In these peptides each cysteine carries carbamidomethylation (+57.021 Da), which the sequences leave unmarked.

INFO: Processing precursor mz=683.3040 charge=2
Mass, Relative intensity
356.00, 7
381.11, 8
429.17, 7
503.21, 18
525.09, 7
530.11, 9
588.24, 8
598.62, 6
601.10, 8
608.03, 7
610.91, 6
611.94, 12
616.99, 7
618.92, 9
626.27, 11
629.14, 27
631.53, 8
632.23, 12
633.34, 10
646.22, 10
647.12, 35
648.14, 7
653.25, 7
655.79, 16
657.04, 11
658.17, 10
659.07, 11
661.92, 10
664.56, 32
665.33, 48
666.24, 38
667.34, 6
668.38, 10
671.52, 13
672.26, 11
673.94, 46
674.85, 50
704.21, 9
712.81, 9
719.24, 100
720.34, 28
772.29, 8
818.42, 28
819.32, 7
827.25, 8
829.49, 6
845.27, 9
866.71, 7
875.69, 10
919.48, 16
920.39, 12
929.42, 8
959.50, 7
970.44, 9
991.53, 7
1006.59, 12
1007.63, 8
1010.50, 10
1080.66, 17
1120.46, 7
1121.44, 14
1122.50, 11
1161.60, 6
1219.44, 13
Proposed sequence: DEDSTVSEQDLK
Match probability: 0.99
Modifications: none
Calculated monoisotopic mass: 1364.5943 Da
Explained intensity: 45%
Bonds covered: 9 of 11
Protein's organism: Ceratopteris richardii
Order not fixed by the main ion series: D1-E2, D10-L11
Labelled peaks: y_4 (503.21); y_5 (632.23); y_6 (719.24); y_7 (818.42); y_8 (919.48); y_9 (1006.59); y_10 (1121.44); b_6 (647.12); b_9 (991.53); b_11 (1219.44); b_4-H2O (429.17); b_5-H2O (530.11); b_6-H2O (629.14); b_8-H2O (845.27); prec-H2O++ (673.94); b_6 13C (648.14); y_6 13C (720.34); y_7 13C (819.32); y_8 13C (920.39); y_9 13C (1007.63); y_10 13C (1122.50)

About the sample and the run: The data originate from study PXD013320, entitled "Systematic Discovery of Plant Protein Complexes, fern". The sample derives from Ceratopteris richardii. Sample conditions: run type: fraction series; material: frond extract; extract: native extract, size exclusion chromatography. The proteins had been digested by trypsin. Data acquired on Orbitrap Fusion. Fragment m/z values are accurate only to about 0.5.